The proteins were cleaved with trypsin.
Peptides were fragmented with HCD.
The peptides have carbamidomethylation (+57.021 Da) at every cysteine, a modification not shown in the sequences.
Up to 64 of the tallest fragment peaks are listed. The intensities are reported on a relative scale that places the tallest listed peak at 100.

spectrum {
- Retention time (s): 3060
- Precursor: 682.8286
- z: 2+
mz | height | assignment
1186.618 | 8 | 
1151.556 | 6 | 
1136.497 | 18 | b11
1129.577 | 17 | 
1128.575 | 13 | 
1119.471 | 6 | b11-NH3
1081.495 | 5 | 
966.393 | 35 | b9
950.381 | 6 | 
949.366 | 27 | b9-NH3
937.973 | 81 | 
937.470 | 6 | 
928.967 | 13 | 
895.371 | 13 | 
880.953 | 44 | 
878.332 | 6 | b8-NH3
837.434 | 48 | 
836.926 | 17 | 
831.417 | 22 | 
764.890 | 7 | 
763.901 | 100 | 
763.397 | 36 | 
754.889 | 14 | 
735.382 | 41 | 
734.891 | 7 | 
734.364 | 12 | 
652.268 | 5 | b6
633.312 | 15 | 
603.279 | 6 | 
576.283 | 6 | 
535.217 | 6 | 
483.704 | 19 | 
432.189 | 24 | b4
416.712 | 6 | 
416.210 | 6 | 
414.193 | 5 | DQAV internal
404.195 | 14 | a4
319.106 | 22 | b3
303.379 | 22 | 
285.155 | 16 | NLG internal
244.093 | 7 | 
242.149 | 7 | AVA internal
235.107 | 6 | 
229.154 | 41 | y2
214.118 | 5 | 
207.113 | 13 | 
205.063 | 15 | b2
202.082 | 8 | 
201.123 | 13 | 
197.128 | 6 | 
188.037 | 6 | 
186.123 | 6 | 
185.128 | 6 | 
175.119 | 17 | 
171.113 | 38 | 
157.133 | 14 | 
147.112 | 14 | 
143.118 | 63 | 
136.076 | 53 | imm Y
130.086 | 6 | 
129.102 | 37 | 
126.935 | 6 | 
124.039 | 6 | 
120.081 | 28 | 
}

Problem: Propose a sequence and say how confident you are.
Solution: GM(ox)NLGYDQAVALP (prob. 99%)

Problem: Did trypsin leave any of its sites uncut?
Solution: No, none.

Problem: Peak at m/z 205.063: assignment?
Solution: It is b2 at m/z 205.063: the first 2 residues (GM), charge 1+.

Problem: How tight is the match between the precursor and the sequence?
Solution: The error is -1.1 ppm relative to the theoretical m/z of 682.8294.

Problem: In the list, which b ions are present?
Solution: b2, b3, b4, b6, b9 and b11.